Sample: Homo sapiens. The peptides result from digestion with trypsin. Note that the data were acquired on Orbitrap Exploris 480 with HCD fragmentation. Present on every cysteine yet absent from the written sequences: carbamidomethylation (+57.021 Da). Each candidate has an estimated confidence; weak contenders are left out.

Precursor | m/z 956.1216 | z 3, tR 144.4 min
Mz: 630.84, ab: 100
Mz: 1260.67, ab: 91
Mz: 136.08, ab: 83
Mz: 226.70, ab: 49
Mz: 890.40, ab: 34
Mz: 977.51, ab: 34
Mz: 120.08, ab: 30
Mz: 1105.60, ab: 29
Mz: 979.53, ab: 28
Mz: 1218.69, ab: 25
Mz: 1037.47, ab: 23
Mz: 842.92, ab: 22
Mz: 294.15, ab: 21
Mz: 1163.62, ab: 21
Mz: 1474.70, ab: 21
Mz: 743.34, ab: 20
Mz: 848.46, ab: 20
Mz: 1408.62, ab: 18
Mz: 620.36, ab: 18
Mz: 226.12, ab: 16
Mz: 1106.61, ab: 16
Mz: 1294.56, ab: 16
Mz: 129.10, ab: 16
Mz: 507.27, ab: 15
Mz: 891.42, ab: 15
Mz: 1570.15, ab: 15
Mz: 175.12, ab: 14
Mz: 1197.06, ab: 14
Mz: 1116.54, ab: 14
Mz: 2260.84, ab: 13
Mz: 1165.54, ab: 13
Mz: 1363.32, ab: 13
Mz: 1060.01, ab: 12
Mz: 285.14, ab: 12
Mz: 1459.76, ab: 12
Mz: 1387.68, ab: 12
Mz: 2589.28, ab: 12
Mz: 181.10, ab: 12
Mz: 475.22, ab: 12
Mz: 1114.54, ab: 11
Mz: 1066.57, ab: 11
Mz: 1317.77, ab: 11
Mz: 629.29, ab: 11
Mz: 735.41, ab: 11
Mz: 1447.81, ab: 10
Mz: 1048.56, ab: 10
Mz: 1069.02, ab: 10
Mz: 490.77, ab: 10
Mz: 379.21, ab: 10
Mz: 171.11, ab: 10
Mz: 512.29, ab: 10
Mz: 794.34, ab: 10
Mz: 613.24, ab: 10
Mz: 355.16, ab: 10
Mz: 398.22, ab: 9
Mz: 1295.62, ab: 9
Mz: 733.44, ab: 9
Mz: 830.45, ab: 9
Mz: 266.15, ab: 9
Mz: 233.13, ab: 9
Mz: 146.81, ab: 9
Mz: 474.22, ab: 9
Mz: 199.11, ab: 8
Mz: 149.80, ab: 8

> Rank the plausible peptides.
FHLCANFFQENPTPPSPFGSMITVK
Estimated probability: 0.90
Also possible: none found

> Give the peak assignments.
Imm-F 120.08, y1-18 129.10, b2 285.14, b3 398.22, b5 629.29, y12^2 630.84, y7 735.41, b6 743.34, y16-17^2 842.92, b7 890.40, y9 979.53, b8 1037.47, y10-18 1048.56, y10 1066.57, y11 1163.62, b9 1165.54, y12 1260.67, b10 1294.56, b11 1408.62

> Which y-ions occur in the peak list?
y7, y9, y10, y11 and y12.

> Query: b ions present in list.
b2, b3, b5, b6, b7, b8, b9, b10 and b11.